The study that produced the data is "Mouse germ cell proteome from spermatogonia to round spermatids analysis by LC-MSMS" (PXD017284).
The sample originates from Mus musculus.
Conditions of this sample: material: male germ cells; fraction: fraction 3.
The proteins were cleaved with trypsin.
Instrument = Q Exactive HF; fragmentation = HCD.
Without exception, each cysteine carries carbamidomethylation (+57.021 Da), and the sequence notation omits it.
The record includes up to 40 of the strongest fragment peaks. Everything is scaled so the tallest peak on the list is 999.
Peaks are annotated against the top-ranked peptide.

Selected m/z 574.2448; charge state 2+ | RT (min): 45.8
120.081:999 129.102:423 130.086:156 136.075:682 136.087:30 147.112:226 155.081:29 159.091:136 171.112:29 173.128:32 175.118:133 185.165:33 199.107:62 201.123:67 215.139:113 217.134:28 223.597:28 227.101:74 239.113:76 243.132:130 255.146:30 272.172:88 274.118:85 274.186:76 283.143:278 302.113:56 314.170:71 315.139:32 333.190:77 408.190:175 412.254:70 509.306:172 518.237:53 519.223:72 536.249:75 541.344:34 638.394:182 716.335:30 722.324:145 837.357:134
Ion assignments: [(147.112, "y1 +K"), (408.190, "y3 +CT"), (536.249, "y4 +Q"), (722.324, "y5 +W"), (837.357, "y6 +D"), (129.102, "y1-18"), (130.086, "y1-17"), (518.237, "y4-18"), (519.223, "y4-17"), (283.143, "a2"), (274.118, "int DW-28"), (302.113, "int DW"), (120.081, "Imm-F"), (136.075, "Imm-Y"), (159.091, "Imm-W")]
Candidate peptides:
* FYDWQCTK (prob. 0.99)
Mods: only the fixed ones | Precursor error: -4.7 ppm | Cleavages seen: 5 of 7 | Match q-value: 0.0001 | Source protein: Serine/threonine-protein kinase 31 (Stk31, Q99MW1) | Residues: 499-506 | Taxon: Mus musculus | Measured neutral mass: 1146.475 Da | Residues whose order the peaks leave open: F1-Y2, C6-T7